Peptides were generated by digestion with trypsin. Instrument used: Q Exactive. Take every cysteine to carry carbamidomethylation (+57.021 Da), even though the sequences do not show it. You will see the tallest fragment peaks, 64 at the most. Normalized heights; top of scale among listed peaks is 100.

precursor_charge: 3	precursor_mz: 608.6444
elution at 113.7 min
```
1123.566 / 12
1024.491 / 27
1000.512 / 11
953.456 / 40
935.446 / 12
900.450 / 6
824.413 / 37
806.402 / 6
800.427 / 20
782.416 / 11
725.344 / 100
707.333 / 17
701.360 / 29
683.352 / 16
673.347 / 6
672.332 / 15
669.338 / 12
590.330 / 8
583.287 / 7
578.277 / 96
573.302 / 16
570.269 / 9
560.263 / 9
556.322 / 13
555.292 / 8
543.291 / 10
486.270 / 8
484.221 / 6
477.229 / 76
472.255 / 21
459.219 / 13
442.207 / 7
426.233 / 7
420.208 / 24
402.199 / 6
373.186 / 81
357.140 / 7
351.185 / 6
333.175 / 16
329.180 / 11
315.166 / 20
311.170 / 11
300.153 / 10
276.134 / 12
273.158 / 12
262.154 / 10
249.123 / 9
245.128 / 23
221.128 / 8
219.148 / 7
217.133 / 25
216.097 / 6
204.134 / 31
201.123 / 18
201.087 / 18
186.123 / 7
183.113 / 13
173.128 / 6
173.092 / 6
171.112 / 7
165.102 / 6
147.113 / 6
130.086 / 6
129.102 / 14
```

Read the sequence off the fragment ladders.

The precursor m/z of 608.6444 at charge 3+ translates to a neutral mass of 1822.911 Da.

In the y series, reading runs from the C-terminus and begins at water plus a proton (19.018):
y1 147.113: +128.095 = K
y2 204.134: +57.021 = G
y3 333.175: +129.041 = E
y4 420.208: +87.033 = S
y5 477.229: +57.021 = G
y6 578.277: +101.048 = T
y7 725.344: +147.067 = F
y8 824.413: +99.069 = V
y9 953.456: +129.043 = E
y10 1024.491: +71.035 = A
y11 1123.566: +99.075 = V
The gap from the last y ion to the whole peptide (MH+) is 700.35, which corresponds to unidentified residues

b series, N-terminal end first, starting from the mass of a proton (1.007):
b2 201.123: +200.116 = maybe L/I + S, or T + V; order not shown
b3 329.180: +128.057 = Q
b4 426.233: +97.053 = P
b5 573.302: +147.069 = F
b6 701.360: +128.058 = Q
b7 800.427: +99.067 = V
b9 1000.512: +200.085 = maybe A + E; order not shown

These singly charged ions give only part of the sequence: [gap 200.116]QPFQVAEVFTGSEGK.

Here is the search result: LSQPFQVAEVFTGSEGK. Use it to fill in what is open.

Gap 200.116 -> LS (200.116)
Total: 1822.910 Da calculated, 1822.911 Da from the precursor.

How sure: secure
Peak assignments: 147.11 = y1 +K; 204.13 = y2 +G; 333.18 = y3 +E; 420.21 = y4 +S; 477.23 = y5 +G; 578.28 = y6 +T; 725.34 = y7 +F; 824.41 = y8 +V; 953.46 = y9 +E; 1024.49 = y10 +A; 1123.57 = y11 +V; 201.12 = b2 +LS; 329.18 = b3 +Q; 426.23 = b4 +P; 573.30 = b5 +F; 701.36 = b6 +Q; 800.43 = b7 +V; 1000.51 = b9 +AE; 129.10 = y1-H2O; 130.09 = y1-NH3; 186.12 = y2-H2O; 315.17 = y3-H2O; 402.20 = y4-H2O; 459.22 = y5-H2O; 560.26 = y6-H2O; 707.33 = y7-H2O; 806.40 = y8-H2O; 935.45 = y9-H2O; 183.11 = b2-H2O; 311.17 = b3-H2O; 555.29 = b5-H2O; 683.35 = b6-H2O; 782.42 = b7-H2O; 173.13 = a2; 171.11 = int(VA); 173.09 = int(AE-CO); 201.09 = int(AE); 216.10 = int(SQ); 217.13 = int(PF-CO); 221.13 = int(FT-CO); 245.13 = int(PF); 249.12 = int(FT); 276.13 = int(FQ); 300.15 = int(VAE); 373.19 = int(QPF); 472.26 = int(PFQV); 543.29 = int(PFQVA); 672.33 = int(PFQVAE)